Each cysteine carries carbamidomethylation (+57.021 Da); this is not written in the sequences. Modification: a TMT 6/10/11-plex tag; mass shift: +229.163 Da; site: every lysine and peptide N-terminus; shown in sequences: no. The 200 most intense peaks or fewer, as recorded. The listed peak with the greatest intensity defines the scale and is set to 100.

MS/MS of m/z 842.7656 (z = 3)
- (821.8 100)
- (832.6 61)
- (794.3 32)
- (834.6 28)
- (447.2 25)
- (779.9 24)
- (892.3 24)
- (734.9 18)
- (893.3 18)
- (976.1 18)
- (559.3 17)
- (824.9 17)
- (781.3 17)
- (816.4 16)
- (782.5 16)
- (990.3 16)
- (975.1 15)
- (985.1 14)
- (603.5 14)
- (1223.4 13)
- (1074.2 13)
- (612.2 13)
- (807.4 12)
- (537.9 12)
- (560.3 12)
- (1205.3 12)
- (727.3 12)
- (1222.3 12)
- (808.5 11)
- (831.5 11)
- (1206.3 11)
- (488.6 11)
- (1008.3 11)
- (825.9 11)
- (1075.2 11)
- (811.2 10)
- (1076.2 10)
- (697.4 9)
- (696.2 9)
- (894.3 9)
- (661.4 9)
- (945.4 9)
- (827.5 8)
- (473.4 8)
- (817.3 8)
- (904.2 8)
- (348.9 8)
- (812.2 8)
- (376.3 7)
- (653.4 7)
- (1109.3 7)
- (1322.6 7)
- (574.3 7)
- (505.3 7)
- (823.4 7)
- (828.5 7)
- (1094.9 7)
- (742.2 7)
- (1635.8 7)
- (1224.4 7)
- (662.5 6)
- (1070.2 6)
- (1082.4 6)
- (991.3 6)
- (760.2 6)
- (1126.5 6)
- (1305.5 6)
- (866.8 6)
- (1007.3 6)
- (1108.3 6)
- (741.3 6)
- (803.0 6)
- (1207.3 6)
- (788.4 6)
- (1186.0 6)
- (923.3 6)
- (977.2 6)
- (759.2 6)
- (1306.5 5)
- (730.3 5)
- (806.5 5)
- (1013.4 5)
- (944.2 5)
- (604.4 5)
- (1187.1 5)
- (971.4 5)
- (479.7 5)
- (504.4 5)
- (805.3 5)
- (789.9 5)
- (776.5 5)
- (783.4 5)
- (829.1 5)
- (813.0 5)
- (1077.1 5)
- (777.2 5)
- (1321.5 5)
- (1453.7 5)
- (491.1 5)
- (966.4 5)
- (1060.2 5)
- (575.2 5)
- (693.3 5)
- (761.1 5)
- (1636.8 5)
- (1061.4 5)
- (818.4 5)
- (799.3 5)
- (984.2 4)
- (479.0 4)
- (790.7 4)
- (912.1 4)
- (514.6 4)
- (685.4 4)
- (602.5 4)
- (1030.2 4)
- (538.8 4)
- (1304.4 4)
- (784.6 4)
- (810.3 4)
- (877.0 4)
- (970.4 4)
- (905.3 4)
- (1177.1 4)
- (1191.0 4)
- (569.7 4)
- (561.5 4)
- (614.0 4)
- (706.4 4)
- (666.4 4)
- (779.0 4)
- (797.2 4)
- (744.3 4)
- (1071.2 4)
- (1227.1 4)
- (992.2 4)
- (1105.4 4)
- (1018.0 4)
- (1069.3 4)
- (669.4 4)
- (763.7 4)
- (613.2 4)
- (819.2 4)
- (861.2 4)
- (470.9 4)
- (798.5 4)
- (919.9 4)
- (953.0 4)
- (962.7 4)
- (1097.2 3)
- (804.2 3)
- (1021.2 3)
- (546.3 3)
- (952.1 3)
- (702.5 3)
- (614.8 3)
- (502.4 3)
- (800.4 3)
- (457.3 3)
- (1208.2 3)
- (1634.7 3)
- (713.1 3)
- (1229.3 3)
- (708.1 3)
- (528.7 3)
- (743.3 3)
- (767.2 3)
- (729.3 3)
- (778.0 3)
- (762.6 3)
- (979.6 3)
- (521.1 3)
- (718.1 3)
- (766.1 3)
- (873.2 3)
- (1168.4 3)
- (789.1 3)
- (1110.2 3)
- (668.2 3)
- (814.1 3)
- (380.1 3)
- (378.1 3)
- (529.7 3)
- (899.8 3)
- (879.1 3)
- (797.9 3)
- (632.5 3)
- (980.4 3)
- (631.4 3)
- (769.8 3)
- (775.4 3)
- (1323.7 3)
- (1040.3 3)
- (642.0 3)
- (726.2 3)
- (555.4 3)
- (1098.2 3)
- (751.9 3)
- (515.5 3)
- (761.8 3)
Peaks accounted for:
- 892.3: y8
- 559.3: y5
- 824.9: y15-H2O++
- 990.3: y9-NH3
- 975.1: b7
- 1074.2: b8
- 612.2: y11++
- 1205.3: b9
- 727.3: y13++
- 1222.3: y11
- 1075.2: b8 13C
- 696.2: y6
- 661.4: y12++
- 991.3: y9-NH3 13C
- 1007.3: y9
- 759.2: b5
- 1321.5: y12
Rank 1: DTQGQTDVMVNTDPVHGLLTR - 0.99
Modifications: only the fixed ones
Chemical formula: C103[13C]4H177N30[15N]O37S
Theoretical neutral mass: 2525.2747 Da
Precursor error: +0.1 ppm
Explained intensity: 14%
Backbone bonds with an ion: 9 of 20
Protein: KN motif and ankyrin repeat domain-containing protein 4 (KANK4, Q5T7N3)
Measured neutral mass: 2525.275 Da
Order not shown by the fragments: D1-Q5, T6-D7, N11-T12, P14-V15, G17-R21

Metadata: Species sampled: Homo sapiens. Experimental condition: run type: fraction series; material: hiPSC-derived pancreatic endocrine cells and adult pancreatic islets (mixed in TMT pool); extract: basic pH reversed-phase peptide fraction. Proteins were subjected to digestion with trypsin. Peptides were fragmented with CID and the spectra were recorded on Orbitrap Fusion. Fragment masses are of low resolution, good to about 0.5 m/z.